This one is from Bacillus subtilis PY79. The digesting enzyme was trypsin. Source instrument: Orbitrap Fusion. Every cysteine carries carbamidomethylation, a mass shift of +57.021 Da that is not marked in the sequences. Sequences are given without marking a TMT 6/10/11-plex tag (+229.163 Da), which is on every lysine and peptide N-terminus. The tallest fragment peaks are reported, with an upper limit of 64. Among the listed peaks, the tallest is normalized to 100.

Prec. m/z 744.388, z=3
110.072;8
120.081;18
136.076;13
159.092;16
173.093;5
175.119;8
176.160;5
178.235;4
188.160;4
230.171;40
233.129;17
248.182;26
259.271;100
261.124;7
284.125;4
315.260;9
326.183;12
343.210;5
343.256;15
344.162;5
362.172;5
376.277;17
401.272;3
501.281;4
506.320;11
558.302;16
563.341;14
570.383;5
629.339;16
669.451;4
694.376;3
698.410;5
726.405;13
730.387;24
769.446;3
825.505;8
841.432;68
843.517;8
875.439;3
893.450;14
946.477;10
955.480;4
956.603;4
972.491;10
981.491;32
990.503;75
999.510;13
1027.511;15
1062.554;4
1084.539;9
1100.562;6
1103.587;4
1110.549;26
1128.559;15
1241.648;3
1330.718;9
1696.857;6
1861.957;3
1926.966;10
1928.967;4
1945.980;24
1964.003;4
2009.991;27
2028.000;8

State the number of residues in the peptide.
18 residues long.

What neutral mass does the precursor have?
2230.142 Da, calculated as (m/z − 1.00728) × 3.

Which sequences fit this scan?
LYGYDWTLPYTAGGTPAR 90%

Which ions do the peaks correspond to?
y10	990.503
b5	841.432
whole tag	230.171
b7-H2O	1110.549
y8	730.387
int. PY-CO	233.129
y6	558.302
y7	629.339
imm(W)	159.092
b1	343.256
b6	1027.511
b7	1128.559
y9	893.450
b3	563.341
imm(Y)	136.076
b4	726.405
y3-NH3	326.183
b2	506.320
y10-H2O	972.491
a1	315.260
y1	175.119
int. PY	261.124
a7	1100.562
int. PYT-H2O	344.162
a4	698.410
y3	343.210
int. PYT	362.172
int. TA	173.093
y11	1103.587
y5	501.281
b8	1241.648
y9-H2O	875.439

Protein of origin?
Cortical fragment-lytic enzyme (sleL, P37531), residues 322 to 339; number of other genes with the same peptide: 1.